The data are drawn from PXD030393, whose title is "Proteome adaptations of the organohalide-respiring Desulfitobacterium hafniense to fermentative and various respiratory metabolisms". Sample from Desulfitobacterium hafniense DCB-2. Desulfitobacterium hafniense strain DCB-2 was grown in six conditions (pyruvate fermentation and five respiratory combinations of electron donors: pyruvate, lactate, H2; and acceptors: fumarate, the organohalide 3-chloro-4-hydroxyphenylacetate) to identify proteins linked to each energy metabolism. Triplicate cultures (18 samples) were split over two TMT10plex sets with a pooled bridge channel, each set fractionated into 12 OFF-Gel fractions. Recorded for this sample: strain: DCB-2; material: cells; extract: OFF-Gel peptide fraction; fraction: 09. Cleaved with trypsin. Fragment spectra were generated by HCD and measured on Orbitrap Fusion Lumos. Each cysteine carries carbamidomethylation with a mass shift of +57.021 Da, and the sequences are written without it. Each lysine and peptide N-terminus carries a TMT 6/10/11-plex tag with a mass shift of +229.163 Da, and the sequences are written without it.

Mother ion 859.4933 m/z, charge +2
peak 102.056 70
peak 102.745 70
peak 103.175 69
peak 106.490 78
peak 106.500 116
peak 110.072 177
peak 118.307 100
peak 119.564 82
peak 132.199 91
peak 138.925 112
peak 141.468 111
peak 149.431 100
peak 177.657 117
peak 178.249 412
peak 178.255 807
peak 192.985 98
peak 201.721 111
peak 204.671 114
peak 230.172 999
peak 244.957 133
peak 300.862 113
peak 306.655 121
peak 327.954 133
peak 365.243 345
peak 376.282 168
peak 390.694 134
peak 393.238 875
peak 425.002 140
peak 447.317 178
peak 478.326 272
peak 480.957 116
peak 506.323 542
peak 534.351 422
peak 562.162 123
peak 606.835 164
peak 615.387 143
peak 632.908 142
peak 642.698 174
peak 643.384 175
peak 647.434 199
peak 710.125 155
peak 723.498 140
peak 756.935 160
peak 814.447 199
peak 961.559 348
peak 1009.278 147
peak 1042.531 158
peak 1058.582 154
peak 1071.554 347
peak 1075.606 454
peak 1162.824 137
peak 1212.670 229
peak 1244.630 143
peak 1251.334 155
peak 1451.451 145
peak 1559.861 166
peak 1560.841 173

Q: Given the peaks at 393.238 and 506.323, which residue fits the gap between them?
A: The residue matching the gap of 113.085 is leucine or isoleucine (L/I), residue mass 113.084.

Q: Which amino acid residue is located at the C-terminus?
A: Lysine [K].

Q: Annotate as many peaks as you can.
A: y1 376.282; y2 447.317; y3 534.351; y4 647.434; y7 961.559; y8 1075.606; y9 1212.670; y9^2 606.835; b1 393.238; b2 506.323; b3 643.384; b5 814.447; b7 1071.554; y8-NH3 1058.582; a1 365.243; a2 478.326; a3 615.387; immonium E 102.056; immonium H 110.072; whole tag 230.172

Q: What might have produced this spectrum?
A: {"YIHNGQEISAK": "99%"}

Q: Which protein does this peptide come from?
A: FAD dependent oxidoreductase (Dhaf_4237, B8FUH4), residues 138 to 148.